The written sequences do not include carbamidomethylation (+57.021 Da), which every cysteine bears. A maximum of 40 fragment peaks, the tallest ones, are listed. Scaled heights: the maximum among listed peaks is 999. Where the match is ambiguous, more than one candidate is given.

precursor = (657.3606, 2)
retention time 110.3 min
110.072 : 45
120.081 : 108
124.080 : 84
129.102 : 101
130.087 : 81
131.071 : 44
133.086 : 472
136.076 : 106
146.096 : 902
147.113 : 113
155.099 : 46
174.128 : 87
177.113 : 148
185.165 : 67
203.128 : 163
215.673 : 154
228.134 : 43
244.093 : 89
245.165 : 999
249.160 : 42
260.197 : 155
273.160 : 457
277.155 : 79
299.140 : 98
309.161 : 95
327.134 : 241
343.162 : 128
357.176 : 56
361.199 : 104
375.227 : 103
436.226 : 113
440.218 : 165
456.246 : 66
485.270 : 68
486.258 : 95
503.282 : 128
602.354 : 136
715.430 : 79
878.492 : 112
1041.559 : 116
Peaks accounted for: 147.113 [y1], 260.197 [y2], 375.227 [y3], 503.282 [y4], 602.354 [y5], 715.430 [y6], 878.492 [y7], 1041.559 [y8], 273.160 [b2], 436.226 [b3], 129.102 [y1-18], 130.087 [y1-17], 485.270 [y4-18], 486.258 [y4-17], 245.165 [a2], 228.134 [int VQ], 244.093 [int QD], 249.160 [int YL-28], 277.155 [int YL], 299.140 [int YY-28], 327.134 [int YY], 343.162 [int VQD], 357.176 [int QDL], 440.218 [int YYL], 456.246 [int LVQD], 120.081 [F immonium], 136.076 [Y immonium]
Rank 1: (+26)-VFYYLVQDLK (85%)
Modified residues: an acetaldehyde adduct on the N-terminus
Precursor error: -0.1 ppm
Explained intensity: 63%
Bond coverage: 8 of 9
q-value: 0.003
Order taken from the database: V1-F2

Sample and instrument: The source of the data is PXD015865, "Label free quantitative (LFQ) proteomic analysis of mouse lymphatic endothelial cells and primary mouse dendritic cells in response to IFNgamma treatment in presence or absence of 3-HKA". Sampled organism(s): Mus musculus. Digested with trypsin. These spectra were measured on Q Exactive.